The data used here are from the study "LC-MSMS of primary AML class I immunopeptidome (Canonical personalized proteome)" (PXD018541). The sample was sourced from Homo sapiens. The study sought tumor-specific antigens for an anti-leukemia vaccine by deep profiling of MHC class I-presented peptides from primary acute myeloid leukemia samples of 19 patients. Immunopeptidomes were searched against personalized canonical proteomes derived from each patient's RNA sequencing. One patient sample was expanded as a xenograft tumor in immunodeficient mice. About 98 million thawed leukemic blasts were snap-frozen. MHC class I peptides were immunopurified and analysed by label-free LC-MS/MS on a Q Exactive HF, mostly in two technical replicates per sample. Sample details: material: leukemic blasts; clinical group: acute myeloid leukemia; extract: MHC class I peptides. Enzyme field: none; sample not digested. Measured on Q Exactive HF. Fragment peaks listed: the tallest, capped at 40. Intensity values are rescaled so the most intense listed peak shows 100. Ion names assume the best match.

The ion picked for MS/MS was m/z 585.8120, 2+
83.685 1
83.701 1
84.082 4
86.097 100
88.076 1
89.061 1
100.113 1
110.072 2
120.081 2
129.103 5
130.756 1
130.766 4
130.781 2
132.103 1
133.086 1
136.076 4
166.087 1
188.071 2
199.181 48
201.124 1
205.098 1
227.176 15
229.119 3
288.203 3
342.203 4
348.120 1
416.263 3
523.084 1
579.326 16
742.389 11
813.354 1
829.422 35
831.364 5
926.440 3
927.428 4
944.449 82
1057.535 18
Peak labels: {"immonium L/I": 86.10, "y(1)": 132.10, "immonium Y": 136.08, "a(2)": 199.18, "internal LD-CO": 201.12, "b(2)": 227.18, "internal LD": 229.12, "y(2)": 288.20, "b(3)": 342.20, "y(3)": 416.26, "y(4)": 579.33, "y(5)": 742.39, "y(6)": 829.42, "y(7)-H2O": 926.44, "y(7)-NH3": 927.43, "y(7)": 944.45, "y(8)": 1057.54}
Peptide call: ILDSYYQRL
How sure: firm, 99%
PTMs: none; Elemental formula: C54H83N13O16; Theoretical neutral mass: 1169.6081 Da; Taxon: Homo sapiens